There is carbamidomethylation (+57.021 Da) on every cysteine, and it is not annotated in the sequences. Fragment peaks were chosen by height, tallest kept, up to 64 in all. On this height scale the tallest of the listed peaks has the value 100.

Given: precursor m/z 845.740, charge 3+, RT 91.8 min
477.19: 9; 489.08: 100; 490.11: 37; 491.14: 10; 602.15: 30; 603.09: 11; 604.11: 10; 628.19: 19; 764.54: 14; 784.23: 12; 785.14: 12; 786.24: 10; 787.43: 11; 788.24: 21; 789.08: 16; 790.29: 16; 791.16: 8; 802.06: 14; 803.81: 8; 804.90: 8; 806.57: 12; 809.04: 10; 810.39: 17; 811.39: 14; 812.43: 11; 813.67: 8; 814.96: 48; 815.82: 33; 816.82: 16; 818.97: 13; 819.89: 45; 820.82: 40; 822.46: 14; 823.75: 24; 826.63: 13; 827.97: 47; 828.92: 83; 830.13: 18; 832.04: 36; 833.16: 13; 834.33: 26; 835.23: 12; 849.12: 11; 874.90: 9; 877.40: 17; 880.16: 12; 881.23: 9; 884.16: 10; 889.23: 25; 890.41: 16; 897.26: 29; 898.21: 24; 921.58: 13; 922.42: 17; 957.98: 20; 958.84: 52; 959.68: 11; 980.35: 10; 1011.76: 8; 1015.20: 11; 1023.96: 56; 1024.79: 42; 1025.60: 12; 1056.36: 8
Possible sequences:
#1 YFNPVYLFDEGSTITWIPCGR	90%
PTMs: only the fixed ones
Chemical formula: C119H167N27O33S
Calculated monoisotopic mass: 2534.1940 Da
Share of listed intensity explained: 35%
Bonds covered: 7 of 20
Observed mass: 2534.198 Da
Identified fragments: 489.08: y4 | 602.15: y5 | 788.24: y6 | 889.23: y7 | 819.89: y14²⁺ | 957.98: y16²⁺ | 784.23: b6 | 897.26: b7 | 823.75: b14²⁺ | 1023.96: b17²⁺ | 814.96: b14-H2O²⁺ | 490.11: y4 13C | 603.09: y5 13C | 890.41: y7 13C

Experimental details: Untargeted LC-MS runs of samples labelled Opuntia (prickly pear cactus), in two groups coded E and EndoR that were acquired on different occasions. Protein digestion was performed with trypsin. The data were collected using CID fragmentation. Fragment tolerance: 0.5 m/z.